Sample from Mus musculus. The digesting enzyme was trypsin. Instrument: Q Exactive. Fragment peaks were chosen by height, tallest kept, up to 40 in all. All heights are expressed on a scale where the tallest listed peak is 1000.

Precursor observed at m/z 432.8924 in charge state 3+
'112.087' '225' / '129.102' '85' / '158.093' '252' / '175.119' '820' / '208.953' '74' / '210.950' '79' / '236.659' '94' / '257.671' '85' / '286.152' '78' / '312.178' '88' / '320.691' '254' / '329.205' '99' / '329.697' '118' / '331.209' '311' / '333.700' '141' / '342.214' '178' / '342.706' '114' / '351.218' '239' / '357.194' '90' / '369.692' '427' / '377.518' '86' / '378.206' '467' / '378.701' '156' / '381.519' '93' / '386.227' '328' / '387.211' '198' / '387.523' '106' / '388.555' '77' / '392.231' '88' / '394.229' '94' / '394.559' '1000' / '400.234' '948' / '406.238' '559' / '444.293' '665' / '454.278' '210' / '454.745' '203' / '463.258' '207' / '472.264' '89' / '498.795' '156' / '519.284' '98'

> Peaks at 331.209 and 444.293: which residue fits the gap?
That is a gap of 113.084, so it matches leucine or isoleucine (L/I) (residue mass 113.084).

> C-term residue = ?
It is arginine (R).

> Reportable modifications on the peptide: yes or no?
Yes, the following: an iTRAQ 4-plex tag on the N-terminus and phosphorylation on S5.

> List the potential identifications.
(itraq4)-GRRGS(ph)DIGVR [near certain, 99%]

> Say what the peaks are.
| m/z | ion |
|---|---|
| 112.087 | imm(R-NH3) |
| 158.093 | y1-NH3 |
| 175.119 | y1 |
| 257.671 | b3 2+ |
| 320.691 | b5-H3PO4 2+ |
| 331.209 | y3 |
| 378.206 | b6-H3PO4 2+ |
| 400.234 | parent-H3PO4 3+ |
| 444.293 | y4 |
| 463.258 | b8-H3PO4 2+ |

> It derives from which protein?
SH3 domain-binding protein 5-like (Sh3bp5l, Q99LH9), residues 373 to 382; number of other genes with the same peptide: 1.

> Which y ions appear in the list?
y1, y3 and y4.

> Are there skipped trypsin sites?
Total missed: 2 (after R2 and R3).

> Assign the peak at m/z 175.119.
Identity of m/z 175.119: y1 - the last residue (R), charge 1+.